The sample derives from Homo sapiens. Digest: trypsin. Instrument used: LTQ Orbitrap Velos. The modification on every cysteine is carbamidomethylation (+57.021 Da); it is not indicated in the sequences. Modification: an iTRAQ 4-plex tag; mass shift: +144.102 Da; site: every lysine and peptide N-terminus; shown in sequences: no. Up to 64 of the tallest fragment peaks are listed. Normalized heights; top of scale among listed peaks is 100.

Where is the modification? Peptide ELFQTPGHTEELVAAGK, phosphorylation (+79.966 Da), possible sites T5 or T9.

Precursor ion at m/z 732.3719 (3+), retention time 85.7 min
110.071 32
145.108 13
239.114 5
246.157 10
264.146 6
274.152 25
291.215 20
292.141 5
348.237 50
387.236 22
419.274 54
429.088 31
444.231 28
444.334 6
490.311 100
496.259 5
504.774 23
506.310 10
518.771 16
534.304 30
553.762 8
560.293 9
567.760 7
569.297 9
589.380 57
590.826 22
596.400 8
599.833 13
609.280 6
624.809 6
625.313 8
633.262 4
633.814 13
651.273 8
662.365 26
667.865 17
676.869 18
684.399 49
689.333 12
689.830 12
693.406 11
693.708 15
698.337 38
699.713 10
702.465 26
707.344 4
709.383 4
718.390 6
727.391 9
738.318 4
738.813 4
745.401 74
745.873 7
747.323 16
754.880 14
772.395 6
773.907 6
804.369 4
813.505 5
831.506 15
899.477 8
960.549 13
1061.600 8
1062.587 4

The peptide is ELFQT[Phospho]PGHTEELVAAGK; the site is T5. Agreement with y10(2+) at 599.833, y12(2+) at 676.869 and y9 at 1061.600 is found for T5 but not for T9.

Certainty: 99%
Marked peaks:
y4: 490.311
b5-H3PO4: 745.401
y5: 589.380
y3: 419.274
y2: 348.237
b11-H3PO4(2+): 698.337
imm. H: 110.071
b3: 534.304
b4: 662.365
y6: 702.465
b1: 274.152
b2: 387.236
y10-H2O(2+): 590.826
y1: 291.215
y12(2+): 676.869
y12-H2O(2+): 667.865
b11(2+): 747.323
b8-H3PO4(2+): 518.771
y7: 831.506
b12-H3PO4(2+): 754.880
whole tag: 145.108
y10(2+): 599.833
y8: 960.549
b10-H3PO4(2+): 633.814
a3: 506.310
a1: 246.157
precursor-H3PO4(3+): 699.713
b9-H3PO4(2+): 569.297
int(PGHTEE): 651.273
y9: 1061.600
b7-H3PO4: 899.477
b8(2+): 567.760
b9-H2O(2+): 609.280
y13-H3PO4(2+): 718.390
int(HT): 239.114
int(PGH): 292.141
b11-NH3(2+): 738.813
y9 isotope: 1062.587
b11-H2O(2+): 738.318